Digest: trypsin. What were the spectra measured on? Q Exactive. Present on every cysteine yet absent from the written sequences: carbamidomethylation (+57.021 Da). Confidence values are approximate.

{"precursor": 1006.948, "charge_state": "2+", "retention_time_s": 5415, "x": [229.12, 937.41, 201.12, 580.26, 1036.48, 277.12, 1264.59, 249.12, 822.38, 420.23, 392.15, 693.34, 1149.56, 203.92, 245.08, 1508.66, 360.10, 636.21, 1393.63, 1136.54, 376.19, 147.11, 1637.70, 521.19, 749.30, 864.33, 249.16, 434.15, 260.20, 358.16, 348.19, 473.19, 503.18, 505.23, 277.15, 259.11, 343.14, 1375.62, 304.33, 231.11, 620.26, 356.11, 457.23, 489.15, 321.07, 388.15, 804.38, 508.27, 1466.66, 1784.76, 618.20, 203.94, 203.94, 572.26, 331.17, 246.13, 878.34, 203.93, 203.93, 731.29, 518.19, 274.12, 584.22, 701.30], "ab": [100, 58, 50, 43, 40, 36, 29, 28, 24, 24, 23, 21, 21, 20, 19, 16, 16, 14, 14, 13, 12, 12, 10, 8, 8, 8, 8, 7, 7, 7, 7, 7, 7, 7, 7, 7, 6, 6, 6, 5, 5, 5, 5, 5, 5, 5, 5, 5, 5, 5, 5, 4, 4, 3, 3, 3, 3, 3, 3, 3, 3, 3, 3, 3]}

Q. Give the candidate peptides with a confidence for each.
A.
* VEFEDEDLVDELCCIK - near certain

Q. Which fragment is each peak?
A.
147.11 → y1
201.12 → a2
229.12 → b2
245.08 → int(ED)
246.13 → int(LC-CO)
249.12 → int(EF-CO)
259.11 → int(EF-H2O)
260.20 → y2
274.12 → int(LC)
277.12 → int(EF)
321.07 → int(CC)
348.19 → a3
358.16 → int(EDL)
360.10 → int(DED)
376.19 → b3
392.15 → int(FED)
420.23 → y3
434.15 → int(LCC)
457.23 → int(EDLV)
473.19 → int(DEDL)
489.15 → int(EDED)
505.23 → b4
518.19 → int(DELC)
521.19 → int(EFED)
580.26 → y4
620.26 → b5
693.34 → y5
731.29 → b6-H2O
749.30 → b6
804.38 → y6-H2O
822.38 → y6
864.33 → b7
937.41 → y7
1036.48 → y8
1149.56 → y9
1264.59 → y10
1375.62 → y11-H2O
1393.63 → y11
1508.66 → y12
1637.70 → y13
1784.76 → y14

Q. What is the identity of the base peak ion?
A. The ion observed at m/z 229.12 is b2. It represents the first 2 residues (VE), charge 1+.

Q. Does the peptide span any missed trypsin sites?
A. It has none.

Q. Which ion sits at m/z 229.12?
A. m/z 229.12 = b2; the first 2 residues (VE), charge 1+.